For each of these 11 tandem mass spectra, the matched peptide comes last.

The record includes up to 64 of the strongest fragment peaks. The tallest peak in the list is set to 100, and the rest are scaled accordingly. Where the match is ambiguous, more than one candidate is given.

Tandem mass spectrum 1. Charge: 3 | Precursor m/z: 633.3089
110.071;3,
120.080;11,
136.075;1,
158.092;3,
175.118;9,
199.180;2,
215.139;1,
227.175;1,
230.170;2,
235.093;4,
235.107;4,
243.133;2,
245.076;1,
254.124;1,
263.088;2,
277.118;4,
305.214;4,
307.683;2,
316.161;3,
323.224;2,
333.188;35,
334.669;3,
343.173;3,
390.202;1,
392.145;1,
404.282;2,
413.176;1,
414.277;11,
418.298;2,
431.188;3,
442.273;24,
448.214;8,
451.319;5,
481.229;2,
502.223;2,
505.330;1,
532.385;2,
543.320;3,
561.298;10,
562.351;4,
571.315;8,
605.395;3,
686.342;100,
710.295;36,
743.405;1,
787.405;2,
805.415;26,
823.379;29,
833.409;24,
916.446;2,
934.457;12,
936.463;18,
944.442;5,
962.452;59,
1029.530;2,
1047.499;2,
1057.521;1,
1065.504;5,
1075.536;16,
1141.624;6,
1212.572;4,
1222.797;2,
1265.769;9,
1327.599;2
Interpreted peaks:
- 175.118: y1 +R
- 333.188: y3 +GT
- 448.214: y4 +D
- 561.298: y5 +L
- 710.295: y6 +C[+45.9877]
- 823.379: y7 +L
- 936.463: y8 +L
- 1065.504: y9 +E
- 1212.572: y10 +F
- 1327.599: y11 +D
- 442.273: b1 +[+304.2071]-H
- 571.315: b2 +E
- 686.342: b3 +D
- 833.409: b4 +F
- 962.452: b5 +E
- 1075.536: b6 +L
- 158.092: y1-NH3
- 316.161: y3-NH3
- 431.188: y4-NH3
- 1047.499: y9-H2O
- 334.669: b3-H2O 2+
- 944.442: b5-H2O
- 1057.521: b6-H2O
- 414.277: a1
- 543.320: a2
- 805.415: a4
- 934.457: a5
- 199.180: int LL-CO
- 215.139: int EL-CO
- 227.175: int LL
- 235.093: int LC[+45.9877]-CO
- 243.133: int EL
- 245.076: int ED
- 263.088: int LC[+45.9877]
- 277.118: int FE
- 390.202: int FEL
- 392.145: int EDF
- 110.071: imm H
- 120.080: imm F
- 305.214: tag ion
Candidate sequences:
1. [+304.2071]-HEDFELLC[+45.9877]LDGTR [90%]
From protein: Inhibitor of carbonic anhydrase (Inhca, Q9DBD0)
Location: 578-590

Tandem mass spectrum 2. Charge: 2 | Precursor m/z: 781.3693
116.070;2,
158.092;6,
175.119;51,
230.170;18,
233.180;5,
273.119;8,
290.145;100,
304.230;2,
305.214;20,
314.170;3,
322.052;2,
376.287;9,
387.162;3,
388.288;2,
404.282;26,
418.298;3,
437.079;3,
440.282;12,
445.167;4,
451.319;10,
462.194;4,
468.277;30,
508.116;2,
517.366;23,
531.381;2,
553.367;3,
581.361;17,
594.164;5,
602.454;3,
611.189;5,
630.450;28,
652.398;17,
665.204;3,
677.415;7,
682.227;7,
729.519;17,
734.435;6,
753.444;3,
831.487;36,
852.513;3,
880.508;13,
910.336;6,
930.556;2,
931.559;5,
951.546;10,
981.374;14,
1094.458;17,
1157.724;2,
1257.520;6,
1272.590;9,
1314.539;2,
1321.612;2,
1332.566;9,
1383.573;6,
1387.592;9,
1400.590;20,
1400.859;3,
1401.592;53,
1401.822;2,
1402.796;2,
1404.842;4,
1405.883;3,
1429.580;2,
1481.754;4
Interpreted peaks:
- 175.119: y1 +R
- 290.145: y2 +D
- 462.194: y4 +GD
- 611.189: y5 +C[+45.9877]
- 682.227: y6 +A
- 910.336: y8 +EV
- 981.374: y9 +A
- 1094.458: y10 +L
- 468.277: b1 +[+304.2071]-Y
- 581.361: b2 +L
- 652.398: b3 +A
- 880.508: b5 +EV
- 951.546: b6 +A
- 1272.590: b9 +C[+45.9877]GD
- 158.092: y1-NH3
- 273.119: y2-NH3
- 387.162: y3-H2O
- 445.167: y4-NH3
- 594.164: y5-NH3
- 665.204: y6-NH3
- 440.282: a1
- 553.367: a2
- 852.513: a5
- 314.170: int LAE
- 322.052: int C[+45.9877]GD
- 437.079: int C[+45.9877]GDD
- 305.214: tag ion
Candidate sequences:
1. [+304.2071]-YLAEVAC[+45.9877]GDDR [90%]
From protein: 14-3-3 protein theta (Ywhaq, P68254)
Location: 128-138

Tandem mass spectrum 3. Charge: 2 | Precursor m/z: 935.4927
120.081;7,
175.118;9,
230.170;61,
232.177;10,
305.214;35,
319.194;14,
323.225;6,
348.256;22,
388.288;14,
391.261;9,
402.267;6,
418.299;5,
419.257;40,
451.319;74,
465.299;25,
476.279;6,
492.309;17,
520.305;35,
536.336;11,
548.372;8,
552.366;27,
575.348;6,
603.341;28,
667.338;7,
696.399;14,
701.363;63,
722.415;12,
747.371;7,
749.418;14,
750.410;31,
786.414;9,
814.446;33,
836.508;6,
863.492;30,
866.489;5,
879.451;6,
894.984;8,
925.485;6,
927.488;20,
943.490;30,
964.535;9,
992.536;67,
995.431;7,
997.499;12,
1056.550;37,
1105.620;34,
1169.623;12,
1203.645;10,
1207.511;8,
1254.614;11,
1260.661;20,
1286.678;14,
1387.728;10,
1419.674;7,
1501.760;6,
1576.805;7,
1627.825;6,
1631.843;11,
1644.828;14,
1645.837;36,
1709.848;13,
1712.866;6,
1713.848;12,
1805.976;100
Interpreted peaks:
- 451.319: y1 +K[+304.2071]
- 552.366: y2 +T
- 701.363: y3 +C[+45.9877]
- 814.446: y4 +I
- 943.490: y5 +E
- 1203.645: y7 +FL
- 419.257: b1 +[+304.2071]-N
- 520.305: b2 +T
- 667.338: b3 +M[+15.9949]
- 927.488: b5 +FL
- 1169.623: b7 +EI
- 1419.674: b9 +C[+45.9877]T
- 925.485: y5-H2O
- 1286.678: y8-CH4SO
- 1387.728: y9-CH4SO
- 603.341: b3-CH4SO
- 750.410: b4-CH4SO
- 863.492: b5-CH4SO
- 992.536: b6-CH4SO
- 1105.620: b7-CH4SO
- 1254.614: b8-CH4SO
- 391.261: a1
- 492.309: a2
- 120.081: imm F
- 305.214: tag ion
Candidate sequences:
1. [+304.2071]-NTM[+15.9949]FLEIC[+45.9877]TK[+304.2071] [90%]
From protein: Complement C3 (C3, P01027)
Location: 1382-1391

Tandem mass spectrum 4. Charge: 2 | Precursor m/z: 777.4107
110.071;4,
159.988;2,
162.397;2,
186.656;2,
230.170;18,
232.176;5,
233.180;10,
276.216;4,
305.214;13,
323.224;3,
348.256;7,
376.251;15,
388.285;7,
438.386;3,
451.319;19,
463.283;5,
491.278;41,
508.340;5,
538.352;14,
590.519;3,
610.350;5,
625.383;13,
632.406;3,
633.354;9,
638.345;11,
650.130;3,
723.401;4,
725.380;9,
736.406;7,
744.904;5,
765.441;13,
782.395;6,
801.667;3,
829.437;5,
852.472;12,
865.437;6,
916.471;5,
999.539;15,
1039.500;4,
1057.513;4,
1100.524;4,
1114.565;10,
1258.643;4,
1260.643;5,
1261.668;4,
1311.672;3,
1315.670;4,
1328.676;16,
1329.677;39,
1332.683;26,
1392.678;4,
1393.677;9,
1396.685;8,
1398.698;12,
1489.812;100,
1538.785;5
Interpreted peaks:
- 451.319: y1 +K[TMTpro]
- 538.352: y2 +S
- 625.383: y3 +S
- 829.437: y5 +GM[Oxidation]
- 916.471: y6 +S
- 376.251: b1 +[TMTpro]-A
- 491.278: b2 +D
- 638.345: b3 +F
- 725.380: b4 +S
- 782.395: b5 +G
- 765.441: y5-CH4SO
- 852.472: y6-CH4SO
- 999.539: y7-CH4SO
- 1114.565: y8-CH4SO
- 865.437: b6-CH4SO
- 1039.500: b8-CH4SO
- 348.256: a1
- 463.283: a2
- 610.350: a3
- 305.214: tag ion
Candidate sequences:
1. [TMTpro]-ADFSGM[Oxidation]SSK[TMTpro] [99%]
Chemical formula: C54[13C]14H110N12[15N]4O22S
Matched intensity: 40%

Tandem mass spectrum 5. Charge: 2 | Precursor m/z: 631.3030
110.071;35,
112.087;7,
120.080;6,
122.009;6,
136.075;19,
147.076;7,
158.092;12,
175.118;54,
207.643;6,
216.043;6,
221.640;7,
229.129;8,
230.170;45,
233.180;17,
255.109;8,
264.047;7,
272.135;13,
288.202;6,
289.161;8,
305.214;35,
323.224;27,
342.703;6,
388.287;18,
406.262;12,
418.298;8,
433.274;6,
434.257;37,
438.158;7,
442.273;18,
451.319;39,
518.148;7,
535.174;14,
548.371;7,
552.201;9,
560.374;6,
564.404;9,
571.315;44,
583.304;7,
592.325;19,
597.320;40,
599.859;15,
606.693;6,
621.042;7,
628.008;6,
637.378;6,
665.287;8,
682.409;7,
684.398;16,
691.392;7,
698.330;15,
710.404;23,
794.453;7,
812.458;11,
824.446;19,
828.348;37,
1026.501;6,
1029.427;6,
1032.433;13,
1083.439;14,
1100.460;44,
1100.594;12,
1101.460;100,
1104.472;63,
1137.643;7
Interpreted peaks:
- 175.118: y1 +R
- 289.161: y2 +N
- 438.158: y3 +C[+45.9877]
- 552.201: y4 +N
- 665.287: y5 +I
- 828.348: y6 +Y
- 434.257: b1 +[+304.2071]-E
- 597.320: b2 +Y
- 710.404: b3 +I
- 824.446: b4 +N
- 158.092: y1-NH3
- 272.135: y2-NH3
- 535.174: y4-NH3
- 406.262: a1
- 682.409: a3
- 112.087: imm R-NH3
- 136.075: imm Y
- 305.214: tag ion
Candidate sequences:
1. [+304.2071]-EYINC[+45.9877]NR [90%]
From protein: SWI/SNF-related matrix-associated actin-dependent regulator of chromatin subfamily D member 2 (Smarcd2, Q99JR8)
Location: 351-357

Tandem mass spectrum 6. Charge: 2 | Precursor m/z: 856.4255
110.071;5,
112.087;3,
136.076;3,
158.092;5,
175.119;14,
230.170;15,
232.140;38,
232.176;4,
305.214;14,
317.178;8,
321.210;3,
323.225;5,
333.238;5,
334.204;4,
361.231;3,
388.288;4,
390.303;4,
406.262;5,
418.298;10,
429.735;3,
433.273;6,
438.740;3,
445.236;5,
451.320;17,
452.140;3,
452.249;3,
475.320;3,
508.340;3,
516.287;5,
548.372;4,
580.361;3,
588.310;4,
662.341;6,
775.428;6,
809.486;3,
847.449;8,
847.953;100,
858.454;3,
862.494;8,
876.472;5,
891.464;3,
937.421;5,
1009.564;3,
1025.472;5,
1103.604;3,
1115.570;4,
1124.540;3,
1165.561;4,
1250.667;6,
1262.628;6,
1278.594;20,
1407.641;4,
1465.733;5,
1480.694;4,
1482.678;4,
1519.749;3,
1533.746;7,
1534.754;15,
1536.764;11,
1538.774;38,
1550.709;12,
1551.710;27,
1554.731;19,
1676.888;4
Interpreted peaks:
- 175.119: y1 +R
- 232.140: y2 +G
- 588.310: y5 +LQD
- 937.421: y8 +TC[+45.9877]V
- 1278.594: y13
- 662.341: b5
- 775.428: b6 +I
- 876.472: b7 +T
- 1025.472: b8 +C[+45.9877]
- 1124.540: b9 +V
- 1480.694: b12 +LQD
- 158.092: y1-NH3
- 858.454: b7-H2O
- 406.262: a1
- 112.087: imm R-NH3
- 305.214: tag ion
Candidate sequences:
1. [+304.2071]-EGGGGITC[+45.9877]VLQDGR [90%]
From protein: Oxygen-dependent coproporphyrinogen-III oxidase, mitochondrial (Cpox, P36552)
Location: 174-187

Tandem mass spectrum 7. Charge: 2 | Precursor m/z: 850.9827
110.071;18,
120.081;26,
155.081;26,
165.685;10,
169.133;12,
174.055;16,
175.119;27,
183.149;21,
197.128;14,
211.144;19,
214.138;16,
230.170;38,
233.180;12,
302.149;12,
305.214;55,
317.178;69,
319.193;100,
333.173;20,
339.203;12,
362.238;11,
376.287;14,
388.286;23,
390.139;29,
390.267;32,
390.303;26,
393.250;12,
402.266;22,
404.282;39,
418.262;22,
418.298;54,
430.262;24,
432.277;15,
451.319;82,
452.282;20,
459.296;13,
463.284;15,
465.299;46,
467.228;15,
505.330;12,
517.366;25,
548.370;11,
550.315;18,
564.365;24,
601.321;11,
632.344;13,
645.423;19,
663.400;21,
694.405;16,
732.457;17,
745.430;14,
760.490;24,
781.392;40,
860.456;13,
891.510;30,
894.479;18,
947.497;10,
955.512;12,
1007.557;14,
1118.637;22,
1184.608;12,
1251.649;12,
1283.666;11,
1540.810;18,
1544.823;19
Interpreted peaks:
- 451.319: y1 +K[+304.2071]
- 694.405: y3 +EN
- 1184.608: y7
- 1283.666: y8 +V
- 418.298: b1 +[+304.2071]-I
- 517.366: b2 +V
- 781.392: b4 +C[+45.9877]D
- 894.479: b5 +L
- 1007.557: b6 +I
- 452.282: y5-NH3 2+
- 390.303: a1
- 305.214: tag ion
Candidate sequences:
1. [+304.2071]-IVC[+45.9877]DLIENK[+304.2071] [90%]
From protein: Unconventional myosin-If (Myo1f, P70248)
Location: 443-451

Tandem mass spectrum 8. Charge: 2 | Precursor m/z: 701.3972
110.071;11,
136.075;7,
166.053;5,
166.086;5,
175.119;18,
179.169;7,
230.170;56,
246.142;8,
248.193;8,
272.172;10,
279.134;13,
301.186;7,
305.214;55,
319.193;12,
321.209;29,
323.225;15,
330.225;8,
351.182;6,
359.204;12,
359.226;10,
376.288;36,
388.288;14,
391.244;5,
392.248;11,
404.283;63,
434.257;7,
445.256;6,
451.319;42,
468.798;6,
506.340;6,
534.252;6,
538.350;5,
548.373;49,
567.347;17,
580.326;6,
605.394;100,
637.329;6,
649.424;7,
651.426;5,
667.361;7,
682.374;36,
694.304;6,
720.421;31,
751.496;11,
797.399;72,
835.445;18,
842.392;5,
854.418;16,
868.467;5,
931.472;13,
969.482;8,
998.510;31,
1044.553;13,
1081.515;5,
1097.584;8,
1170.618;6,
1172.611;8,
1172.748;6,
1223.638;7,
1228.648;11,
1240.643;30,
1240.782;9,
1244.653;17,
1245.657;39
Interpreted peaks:
- 451.319: y1 +K[TMTpro]
- 548.373: y2 +P
- 605.394: y3 +G
- 720.421: y4 +D
- 835.445: y5 +D
- 998.510: y6 +Y
- 404.283: b1 +[TMTpro]-V
- 567.347: b2 +Y
- 682.374: b3 +D
- 797.399: b4 +D
- 854.418: b5 +G
- 376.288: a1
- 136.075: imm Y
- 305.214: tag ion
Candidate sequences:
1. [TMTpro]-VYDDGPK[TMTpro] [99%]
Chemical formula: C51[13C]14H102N10[15N]4O19
Matched intensity: 51%
From protein: NADPH oxidase 2 (Cybb, Q61093)
Location: 32-38

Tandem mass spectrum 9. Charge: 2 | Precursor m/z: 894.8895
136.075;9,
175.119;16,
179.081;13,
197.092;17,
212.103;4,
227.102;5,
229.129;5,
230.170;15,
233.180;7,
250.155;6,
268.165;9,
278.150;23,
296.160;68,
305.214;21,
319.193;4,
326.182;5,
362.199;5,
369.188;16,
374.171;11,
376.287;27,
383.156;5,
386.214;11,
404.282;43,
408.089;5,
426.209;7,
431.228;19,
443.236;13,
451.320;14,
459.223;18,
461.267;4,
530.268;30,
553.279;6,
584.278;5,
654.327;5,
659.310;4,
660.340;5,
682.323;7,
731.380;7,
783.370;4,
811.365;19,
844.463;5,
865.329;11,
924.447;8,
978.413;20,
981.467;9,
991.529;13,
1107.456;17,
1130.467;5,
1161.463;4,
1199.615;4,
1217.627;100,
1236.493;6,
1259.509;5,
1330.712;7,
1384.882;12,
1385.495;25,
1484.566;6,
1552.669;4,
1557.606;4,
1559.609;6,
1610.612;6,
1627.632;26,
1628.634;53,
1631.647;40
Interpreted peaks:
- 175.119: y1 +R
- 386.214: y4 +PGG
- 443.236: y5 +G
- 530.268: y6 +S
- 659.310: y7 +E
- 865.329: y9 +GC[+45.9877]
- 978.413: y10 +L
- 1107.456: y11 +E
- 1236.493: y12 +E
- 1385.495: y13 +C[+45.9877]
- 404.282: b1 +[+304.2071]-V
- 553.279: b2 +C[+45.9877]
- 682.323: b3 +E
- 811.365: b4 +E
- 924.447: b5 +L
- 981.467: b6 +G
- 1130.467: b7 +C[+45.9877]
- 1259.509: b8 +E
- 369.188: y4-NH3
- 426.209: y5-NH3
- 376.287: a1
- 654.327: a3
- 783.370: a4
- 212.103: int GPG
- 408.089: int C[+45.9877]EE
- 305.214: tag ion
Candidate sequences:
1. [+304.2071]-VC[+45.9877]EELGC[+45.9877]ESGPGGR [90%]
From protein: ATP-dependent RNA helicase DHX29 (Dhx29, Q6PGC1)
Location: 641-654

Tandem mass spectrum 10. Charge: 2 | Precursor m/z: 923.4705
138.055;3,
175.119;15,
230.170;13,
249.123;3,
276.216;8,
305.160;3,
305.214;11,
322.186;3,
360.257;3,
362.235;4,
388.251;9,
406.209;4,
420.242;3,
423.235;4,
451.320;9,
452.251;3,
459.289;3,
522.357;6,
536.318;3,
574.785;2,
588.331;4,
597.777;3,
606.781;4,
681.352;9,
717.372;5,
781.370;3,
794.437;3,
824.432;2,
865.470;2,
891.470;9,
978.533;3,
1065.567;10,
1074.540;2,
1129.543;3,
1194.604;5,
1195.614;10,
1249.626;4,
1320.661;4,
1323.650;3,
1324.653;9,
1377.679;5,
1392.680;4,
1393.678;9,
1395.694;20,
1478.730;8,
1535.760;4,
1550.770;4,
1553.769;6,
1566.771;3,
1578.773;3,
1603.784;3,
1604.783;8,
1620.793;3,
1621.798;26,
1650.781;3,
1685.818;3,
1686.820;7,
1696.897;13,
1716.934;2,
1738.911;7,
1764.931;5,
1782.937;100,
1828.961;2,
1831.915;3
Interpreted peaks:
- 175.119: y1 +R
- 322.186: y2 +F
- 423.235: y3 +T
- 536.318: y4 +L
- 978.533: y8
- 1065.567: y9 +S
- 1194.604: y10 +E
- 1323.650: y11 +E
- 452.251: b1 +[TMTpro]-M[Oxidation]
- 781.370: b4 +AEE
- 305.160: y2-NH3
- 406.209: y3-NH3
- 459.289: b2-CH4SO
- 588.331: b3-CH4SO
- 717.372: b4-CH4SO
- 891.470: precursor-CH4SO 2+
- 305.214: tag ion
Candidate sequences:
1. [TMTpro]-M[Oxidation]AEESQNTVLTFR [90%]
Chemical formula: C72[13C]7H129N19[15N]2O27S
Matched intensity: 20%
From protein: Aldehyde oxidase 3 (Aox3, G3X982)
Location: 225-237

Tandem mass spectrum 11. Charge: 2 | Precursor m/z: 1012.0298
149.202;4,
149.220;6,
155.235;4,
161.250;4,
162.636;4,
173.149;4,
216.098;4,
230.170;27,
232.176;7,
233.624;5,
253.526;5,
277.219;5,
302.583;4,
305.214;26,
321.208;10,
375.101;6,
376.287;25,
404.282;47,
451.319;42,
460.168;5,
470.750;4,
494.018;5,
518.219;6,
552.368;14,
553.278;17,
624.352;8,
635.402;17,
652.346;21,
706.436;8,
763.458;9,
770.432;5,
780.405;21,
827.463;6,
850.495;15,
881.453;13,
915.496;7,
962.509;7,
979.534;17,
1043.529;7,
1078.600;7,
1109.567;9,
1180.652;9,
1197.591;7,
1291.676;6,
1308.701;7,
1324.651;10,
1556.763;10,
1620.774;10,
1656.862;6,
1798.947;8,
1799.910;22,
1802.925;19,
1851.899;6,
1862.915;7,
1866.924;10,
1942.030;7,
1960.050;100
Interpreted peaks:
- 451.319: y1 +K[+304.2071]
- 552.368: y2 +T
- 770.432: y4 +AM[+15.9949]
- 827.463: y5 +G
- 1043.529: y7 +ES
- 404.282: b1 +[+304.2071]-V
- 553.278: b2 +C[+45.9877]
- 652.346: b3 +V
- 780.405: b4 +Q
- 881.453: b5 +T
- 1109.567: b7 +VE
- 1324.651: b10 +SGA
- 635.402: y3-CH4SO
- 706.436: y4-CH4SO
- 763.458: y5-CH4SO
- 850.495: y6-CH4SO
- 979.534: y7-CH4SO
- 1078.600: y8-CH4SO
- 962.509: b6-H2O
- 376.287: a1
- 624.352: a3
- 216.098: int SGA
- 305.214: tag ion
Candidate sequences:
1. [+304.2071]-VC[+45.9877]VQTVESGAM[+15.9949]TK[+304.2071] [90%]
From protein: Isocitrate dehydrogenase [NADP], mitochondrial (Idh2, P54071)
Location: 401-413

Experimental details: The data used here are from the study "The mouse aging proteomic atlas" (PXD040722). The origin of the sample is Mus musculus. Enzymatic digestion was performed using trypsin. Data acquired on Orbitrap Fusion Lumos.